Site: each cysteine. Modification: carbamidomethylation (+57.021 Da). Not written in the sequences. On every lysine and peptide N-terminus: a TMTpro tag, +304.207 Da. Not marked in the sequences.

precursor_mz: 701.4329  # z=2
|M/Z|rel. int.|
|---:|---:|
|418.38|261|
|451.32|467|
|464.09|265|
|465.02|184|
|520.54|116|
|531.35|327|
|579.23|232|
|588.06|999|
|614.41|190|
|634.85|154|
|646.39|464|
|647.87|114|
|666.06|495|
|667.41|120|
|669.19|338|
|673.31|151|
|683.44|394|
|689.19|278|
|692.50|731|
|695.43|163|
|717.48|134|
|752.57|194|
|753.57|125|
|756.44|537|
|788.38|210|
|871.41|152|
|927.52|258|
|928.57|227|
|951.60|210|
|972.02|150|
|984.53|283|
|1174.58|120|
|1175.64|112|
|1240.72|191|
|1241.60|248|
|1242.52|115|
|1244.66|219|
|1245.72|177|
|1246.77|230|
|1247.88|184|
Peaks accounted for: 692.50 prec-H2O++, 756.44 y4, 451.32 y1, 646.39 b3, 531.35 b2, 984.53 y6, 418.38 b1, 788.38 b5, 951.60 b6, 614.41 y2, 871.41 y5, 717.48 b4, 667.41 y3-H2O
Ranking:
  LLDAAYK (very strong)
Chemical formula: C53[13C]14H110N10[15N]4O17
Calculated mass: 1400.8524 Da
Matched intensity: 39%
Bond coverage: 6 of 6
Neutral mass: 1400.851 Da

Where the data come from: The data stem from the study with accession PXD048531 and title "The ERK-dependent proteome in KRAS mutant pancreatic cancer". Source species: Homo sapiens. The sample: material: cultured cells; health: pancreatic ductal adenocarcinoma (KRAS mutant); extract: total peptides (global proteome); multiplexed conditions: SCH772984 1 uM vs vehicle (DMSO), 1 h and 24 h; fraction: 16. Peptides were produced with trypsin as the protease. MS instrument: Orbitrap Fusion Lumos | fragmentation: CID. Fragment m/z values are accurate only to about 0.5.